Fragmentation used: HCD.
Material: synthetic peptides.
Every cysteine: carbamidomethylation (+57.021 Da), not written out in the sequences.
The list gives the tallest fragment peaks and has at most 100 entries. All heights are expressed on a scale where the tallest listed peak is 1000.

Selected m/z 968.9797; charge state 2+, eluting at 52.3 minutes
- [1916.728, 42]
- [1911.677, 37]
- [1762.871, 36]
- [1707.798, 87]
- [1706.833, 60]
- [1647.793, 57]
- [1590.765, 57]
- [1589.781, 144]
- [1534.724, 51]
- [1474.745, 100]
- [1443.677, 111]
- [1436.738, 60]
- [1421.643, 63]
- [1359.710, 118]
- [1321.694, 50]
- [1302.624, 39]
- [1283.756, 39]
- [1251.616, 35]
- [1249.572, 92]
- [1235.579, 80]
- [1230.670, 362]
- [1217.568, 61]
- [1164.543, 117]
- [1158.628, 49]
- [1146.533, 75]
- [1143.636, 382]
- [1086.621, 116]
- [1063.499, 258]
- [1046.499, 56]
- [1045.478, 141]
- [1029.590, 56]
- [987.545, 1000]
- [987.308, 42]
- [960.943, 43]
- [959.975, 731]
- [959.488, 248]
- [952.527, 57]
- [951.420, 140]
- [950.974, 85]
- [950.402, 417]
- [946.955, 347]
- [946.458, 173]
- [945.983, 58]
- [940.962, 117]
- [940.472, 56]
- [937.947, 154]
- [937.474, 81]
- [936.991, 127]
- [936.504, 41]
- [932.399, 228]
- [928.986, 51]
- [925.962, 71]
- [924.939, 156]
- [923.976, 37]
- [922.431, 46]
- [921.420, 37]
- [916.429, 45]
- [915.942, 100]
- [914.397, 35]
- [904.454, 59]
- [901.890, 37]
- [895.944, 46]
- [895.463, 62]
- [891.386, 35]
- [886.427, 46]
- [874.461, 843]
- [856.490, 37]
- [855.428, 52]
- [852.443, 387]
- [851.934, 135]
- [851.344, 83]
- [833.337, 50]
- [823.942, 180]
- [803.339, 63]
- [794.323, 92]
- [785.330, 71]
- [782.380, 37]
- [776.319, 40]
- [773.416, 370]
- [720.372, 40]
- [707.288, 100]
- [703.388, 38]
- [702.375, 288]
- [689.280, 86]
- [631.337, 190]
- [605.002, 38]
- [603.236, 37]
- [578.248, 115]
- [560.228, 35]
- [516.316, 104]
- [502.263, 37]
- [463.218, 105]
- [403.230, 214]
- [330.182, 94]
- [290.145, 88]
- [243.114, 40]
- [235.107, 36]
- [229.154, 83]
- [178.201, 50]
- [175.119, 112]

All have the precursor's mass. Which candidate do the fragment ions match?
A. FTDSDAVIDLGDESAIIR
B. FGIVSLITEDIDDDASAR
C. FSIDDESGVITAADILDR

C fits best. Ion matches (b and y): 3 for A, 2 for B and 29 for C.

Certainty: 99%
Peaks accounted for: y9 at 987.55, y8 at 874.46, p-H2O++ at 959.98, b9 at 950.40, y11 at 1143.64, y7 at 773.42, y12 at 1230.67, y6 at 702.38, b10 at 1063.50, b9-H2O at 932.40, y3 at 403.23, y5 at 631.34, y15 at 1589.78, b10-H2O at 1045.48, y16++ at 851.93, y13 at 1359.71, b11 at 1164.54, y10 at 1086.62, b5 at 578.25, y1 at 175.12, b4 at 463.22, y4 at 516.32, y14 at 1474.75, b6 at 707.29, b3-H2O at 330.18, b7 at 794.32, y2 at 290.15, b6-H2O at 689.28, b8 at 851.34, b12 at 1235.58, b11-H2O at 1146.53, b14 at 1421.64, b12-H2O at 1217.57, b16 at 1647.79, b15 at 1534.72, b8-H2O at 833.34, y17-H2O++ at 886.43, b7-H2O at 776.32, b2 at 235.11, b5-H2O at 560.23